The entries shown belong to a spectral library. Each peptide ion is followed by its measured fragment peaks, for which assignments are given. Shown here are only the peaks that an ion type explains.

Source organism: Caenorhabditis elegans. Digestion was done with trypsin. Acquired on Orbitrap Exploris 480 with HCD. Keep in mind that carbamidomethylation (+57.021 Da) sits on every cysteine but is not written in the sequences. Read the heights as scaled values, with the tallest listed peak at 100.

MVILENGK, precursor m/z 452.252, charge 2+
203.120  100.0 a2
673.384  71.3 y6
560.303  36.0 y5
231.116  36.0 b2
147.112  34.6 y1
129.102  28.8 y1-H2O
318.177  20.9 y3
447.218  17.3 y4
130.085  14.8 y1-NH3
772.446  14.2 y7
204.133  9.7 y2
Confidence: 99%